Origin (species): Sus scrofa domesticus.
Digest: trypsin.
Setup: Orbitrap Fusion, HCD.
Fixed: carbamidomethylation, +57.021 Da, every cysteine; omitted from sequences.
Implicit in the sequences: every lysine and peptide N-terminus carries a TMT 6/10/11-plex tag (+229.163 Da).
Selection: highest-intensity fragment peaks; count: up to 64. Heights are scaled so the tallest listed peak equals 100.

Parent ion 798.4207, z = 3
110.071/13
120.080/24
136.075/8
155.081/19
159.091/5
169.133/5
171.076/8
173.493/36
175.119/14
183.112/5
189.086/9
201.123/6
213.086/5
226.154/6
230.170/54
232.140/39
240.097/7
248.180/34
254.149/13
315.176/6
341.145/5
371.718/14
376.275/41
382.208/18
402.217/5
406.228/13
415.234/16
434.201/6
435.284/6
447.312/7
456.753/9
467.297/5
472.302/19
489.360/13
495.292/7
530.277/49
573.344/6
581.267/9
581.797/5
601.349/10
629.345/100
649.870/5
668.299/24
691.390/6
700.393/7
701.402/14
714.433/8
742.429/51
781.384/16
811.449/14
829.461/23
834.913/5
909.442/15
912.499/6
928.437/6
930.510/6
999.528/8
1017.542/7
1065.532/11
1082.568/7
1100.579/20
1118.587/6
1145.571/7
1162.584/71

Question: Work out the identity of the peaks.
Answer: y1 +R 175.119, y2 +G 232.140, y4 +SD 434.201, y5 +F 581.267, y6 +S 668.299, y7 +I 781.384, y8 +Q 909.442, y10 +GV 1065.532, y11 +P 1162.584, y11++ 581.797, b2 +DG 402.217, b3 +Q 530.277, b4 +V 629.345, b5 +I 742.429, b6 +S 829.461, b7 +T 930.510, b8 +S 1017.542, b9 +T 1118.587, b6-H2O 811.449, b7-H2O 912.499, b8-H2O 999.528, b9-H2O 1100.579, a4 601.349, a5 714.433, internal PG 155.081, internal ST-H2O 171.076, internal IS-H2O 183.112, internal ST 189.086, internal IS 201.123, internal PGV 254.149, internal PGVQ 382.208, internal PGVQI 495.292, Imm-F 120.080, cleaved tag 230.170

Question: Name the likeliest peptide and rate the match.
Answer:
#1 DGQVISTSTLPGVQISFSDGR: near certain, 99%

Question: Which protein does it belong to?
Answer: Titin (A0A8D0P1X1), residues 42 to 62 (not unique: other genes encoding it, 40).